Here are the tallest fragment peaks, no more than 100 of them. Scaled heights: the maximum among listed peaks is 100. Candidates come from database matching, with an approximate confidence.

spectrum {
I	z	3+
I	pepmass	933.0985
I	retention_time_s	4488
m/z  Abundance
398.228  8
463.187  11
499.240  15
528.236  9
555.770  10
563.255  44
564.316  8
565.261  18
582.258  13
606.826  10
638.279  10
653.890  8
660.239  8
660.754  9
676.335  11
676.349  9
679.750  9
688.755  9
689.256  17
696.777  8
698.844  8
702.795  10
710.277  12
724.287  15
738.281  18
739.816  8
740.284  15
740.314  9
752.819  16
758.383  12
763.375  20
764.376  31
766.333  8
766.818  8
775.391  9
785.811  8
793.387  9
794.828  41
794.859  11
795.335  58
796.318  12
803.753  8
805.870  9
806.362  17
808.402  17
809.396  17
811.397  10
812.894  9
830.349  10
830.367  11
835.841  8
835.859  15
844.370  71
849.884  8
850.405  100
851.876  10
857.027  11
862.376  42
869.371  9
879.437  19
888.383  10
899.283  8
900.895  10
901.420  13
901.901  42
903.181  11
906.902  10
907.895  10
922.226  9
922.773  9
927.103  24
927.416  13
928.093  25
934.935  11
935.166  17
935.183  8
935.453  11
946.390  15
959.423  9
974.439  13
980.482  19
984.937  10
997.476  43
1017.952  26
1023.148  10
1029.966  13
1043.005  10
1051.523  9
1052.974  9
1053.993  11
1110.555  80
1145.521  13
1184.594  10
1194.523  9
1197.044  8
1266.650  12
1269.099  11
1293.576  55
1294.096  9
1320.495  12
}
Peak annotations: 499.240 [y8++], 563.255 [y4+], 676.349 [y5+], 763.375 [y6+], 766.333 [b13++], 794.828 [b14++], 795.335 [b14++ isotope], 835.859 [b15-NH3++], 844.370 [b15++], 850.405 [y7+], 862.376 [y22+++], 900.895 [b16++], 927.103 [precursor-H2O+++], 927.416 [precursor-NH3+++], 974.439 [b17++], 997.476 [y8+], 1017.952 [b18++], 1052.974 [b19-NH3++], 1110.555 [y9+], 1266.650 [y11+]
Possible sequences:
1. VLPDDSHMDTYEQGVLFSSLC[Carbamidomethyl]LDR [very likely]
Chemical formula: C120H185N31O42S2; Error: +0.1 ppm; Backbone bonds with an ion: 9 of 23; From protein: Presequence protease, mitochondrial (PITRM1, Q5JRX3); Protein's organism: Homo sapiens; Neutral mass: 2796.274 Da; Termini: one end was not made by the enzyme

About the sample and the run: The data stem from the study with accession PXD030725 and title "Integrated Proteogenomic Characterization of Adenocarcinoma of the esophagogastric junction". Material from Homo sapiens was analysed. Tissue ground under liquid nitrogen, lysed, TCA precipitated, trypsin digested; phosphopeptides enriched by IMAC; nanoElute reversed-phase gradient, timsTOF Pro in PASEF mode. Conditions of this sample: material: esophagogastric junction tissue. Proteins were subjected to digestion with trypsin.